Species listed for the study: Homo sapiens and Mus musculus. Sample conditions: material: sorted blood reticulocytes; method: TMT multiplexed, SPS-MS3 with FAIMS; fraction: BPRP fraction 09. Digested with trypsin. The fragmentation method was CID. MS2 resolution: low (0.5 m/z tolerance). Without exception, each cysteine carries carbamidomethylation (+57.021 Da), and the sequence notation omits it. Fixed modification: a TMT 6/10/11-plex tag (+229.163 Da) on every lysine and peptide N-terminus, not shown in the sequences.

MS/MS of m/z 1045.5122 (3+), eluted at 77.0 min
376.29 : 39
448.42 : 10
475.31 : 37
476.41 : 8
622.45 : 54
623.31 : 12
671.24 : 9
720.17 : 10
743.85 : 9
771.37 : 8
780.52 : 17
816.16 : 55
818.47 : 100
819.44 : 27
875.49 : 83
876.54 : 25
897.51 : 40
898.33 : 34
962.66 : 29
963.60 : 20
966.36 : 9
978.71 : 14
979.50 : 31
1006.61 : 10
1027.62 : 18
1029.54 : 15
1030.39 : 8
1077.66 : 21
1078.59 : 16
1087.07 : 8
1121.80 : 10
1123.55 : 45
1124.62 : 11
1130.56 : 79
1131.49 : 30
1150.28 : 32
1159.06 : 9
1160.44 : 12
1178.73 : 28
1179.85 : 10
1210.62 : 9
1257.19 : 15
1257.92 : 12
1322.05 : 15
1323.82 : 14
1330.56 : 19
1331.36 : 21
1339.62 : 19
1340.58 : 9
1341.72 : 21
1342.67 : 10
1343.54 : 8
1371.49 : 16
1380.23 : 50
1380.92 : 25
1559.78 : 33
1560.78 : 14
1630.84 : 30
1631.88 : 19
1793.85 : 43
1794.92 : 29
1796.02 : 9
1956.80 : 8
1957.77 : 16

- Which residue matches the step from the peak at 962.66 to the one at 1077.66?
  Gap 115.00: aspartate (D), residue mass 115.03.

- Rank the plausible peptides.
  AFGSSGGGCISEGYAYYTDSGPVFVK, 0.99

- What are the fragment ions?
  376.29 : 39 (y1)
448.42 : 10 (b2)
475.31 : 37 (y2)
476.41 : 8 (y2+i)
622.45 : 54 (y3)
623.31 : 12 (y3+i)
671.24 : 9 (?)
720.17 : 10 (?)
743.85 : 9 (?)
771.37 : 8 (b14-H2O(2+))
780.52 : 17 (b14(2+))
816.16 : 55 (b15(2+))
818.47 : 100 (y5)
819.44 : 27 (y5+i)
875.49 : 83 (y6)
876.54 : 25 (y6+i)
897.51 : 40 (b16(2+))
898.33 : 34 (?)
962.66 : 29 (y7)
963.60 : 20 (y7+i)
966.36 : 9 (?)
978.71 : 14 (?)
979.50 : 31 (?)
1006.61 : 10 (y16(2+))
1027.62 : 18 (?)
1029.54 : 15 (b18(2+))
1030.39 : 8 (?)
1077.66 : 21 (y8)
1078.59 : 16 (y8+i)
1087.07 : 8 (b19(2+))
1121.80 : 10 (b20-H2O(2+))
1123.55 : 45 (b10)
1124.62 : 11 (b10+i)
1130.56 : 79 (b20(2+))
1131.49 : 30 (?)
1150.28 : 32 (b21-H2O(2+))
1159.06 : 9 (b21(2+))
1160.44 : 12 (?)
1178.73 : 28 (y9)
1179.85 : 10 (y9+i)
1210.62 : 9 (b11)
1257.19 : 15 (b23(2+))
1257.92 : 12 (?)
1322.05 : 15 (?)
1323.82 : 14 (y10-H2O)
1330.56 : 19 (b24(2+))
1331.36 : 21 (?)
1339.62 : 19 (b12)
1340.58 : 9 (b12+i)
1341.72 : 21 (y10)
1342.67 : 10 (y10+i)
1343.54 : 8 (?)
1371.49 : 16 (?)
1380.23 : 50 (b25(2+))
1380.92 : 25 (?)
1559.78 : 33 (b14)
1560.78 : 14 (b14+i)
1630.84 : 30 (b15)
1631.88 : 19 (b15+i)
1793.85 : 43 (b16)
1794.92 : 29 (b16+i)
1796.02 : 9 (?)
1956.80 : 8 (b17)
1957.77 : 16 (?)